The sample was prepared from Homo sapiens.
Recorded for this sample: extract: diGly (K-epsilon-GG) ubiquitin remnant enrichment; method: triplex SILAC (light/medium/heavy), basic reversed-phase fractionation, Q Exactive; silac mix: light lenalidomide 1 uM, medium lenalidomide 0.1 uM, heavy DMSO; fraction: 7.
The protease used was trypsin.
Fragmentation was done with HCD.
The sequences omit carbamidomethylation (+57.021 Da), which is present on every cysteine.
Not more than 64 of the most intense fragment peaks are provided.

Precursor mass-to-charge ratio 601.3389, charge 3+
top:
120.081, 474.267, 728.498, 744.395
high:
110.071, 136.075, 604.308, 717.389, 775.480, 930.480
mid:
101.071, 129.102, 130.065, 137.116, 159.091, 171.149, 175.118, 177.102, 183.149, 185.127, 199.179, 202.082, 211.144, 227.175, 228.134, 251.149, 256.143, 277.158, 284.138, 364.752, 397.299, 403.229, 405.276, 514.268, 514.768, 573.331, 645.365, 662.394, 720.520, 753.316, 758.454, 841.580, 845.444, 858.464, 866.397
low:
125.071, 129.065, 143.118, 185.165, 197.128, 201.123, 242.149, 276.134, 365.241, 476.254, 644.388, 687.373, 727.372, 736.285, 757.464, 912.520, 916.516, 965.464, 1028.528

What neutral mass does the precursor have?
First m/z − 1.00728, then × 3: 1800.995 Da.

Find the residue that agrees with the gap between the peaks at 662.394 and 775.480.
The separation is 113.086, consistent with leucine or isoleucine (L/I) at residue mass 113.084.

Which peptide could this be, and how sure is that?
#1 QILHLGLPWGNVAVER | 99%

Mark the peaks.
175.118 y1 | 403.229 y3 | 474.267 y4 | 573.331 y5 | 687.373 y6 | 744.395 y7 | 930.480 y8 | 514.268 y9 2+ | 242.149 b2 | 662.394 b6 | 775.480 b7 | 727.372 y7-NH3 | 644.388 b6-H2O | 645.365 b6-NH3 | 757.464 b7-H2O | 758.454 b7-NH3 | 101.071 a1 | 110.071 imm H | 159.091 imm W | 514.768 y9 2+ isotope